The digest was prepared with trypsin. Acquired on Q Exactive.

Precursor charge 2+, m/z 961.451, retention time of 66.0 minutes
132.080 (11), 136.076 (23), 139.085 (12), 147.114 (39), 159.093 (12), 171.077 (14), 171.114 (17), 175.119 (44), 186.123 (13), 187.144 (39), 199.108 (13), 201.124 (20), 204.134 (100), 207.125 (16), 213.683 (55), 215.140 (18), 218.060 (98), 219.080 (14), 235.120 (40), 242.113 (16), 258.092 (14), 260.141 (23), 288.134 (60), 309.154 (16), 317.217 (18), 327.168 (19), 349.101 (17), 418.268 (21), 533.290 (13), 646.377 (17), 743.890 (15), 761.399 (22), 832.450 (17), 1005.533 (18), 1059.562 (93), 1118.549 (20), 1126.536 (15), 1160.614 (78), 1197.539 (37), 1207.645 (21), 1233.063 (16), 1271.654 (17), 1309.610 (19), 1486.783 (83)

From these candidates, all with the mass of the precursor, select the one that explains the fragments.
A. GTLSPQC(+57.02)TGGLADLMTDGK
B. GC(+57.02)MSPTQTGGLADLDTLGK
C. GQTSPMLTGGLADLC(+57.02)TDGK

Candidate B: GC(+57.02)MSPTQTGGLADLDTLGK. Tally of matched b and y ions: 2 for A, 14 for B and 2 for C.

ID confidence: 99%
What each peak is: {"147.114": "y1", "204.134": "y2", "317.217": "y3", "418.268": "y4", "533.290": "y5", "646.377": "y6", "761.399": "y7", "832.450": "y8", "1059.562": "y11", "1160.614": "y12", "1486.783": "y15", "743.890": "y15²⁺", "218.060": "b2", "349.101": "b3", "186.123": "y2-H2O", "1271.654": "y13-NH3", "171.114": "int(GL)", "187.144": "int(TL-CO)", "199.108": "int(PT)", "215.140": "int(TL)", "219.080": "int(MS)", "309.154": "int(PTQ-H2O)", "327.168": "int(PTQ)"}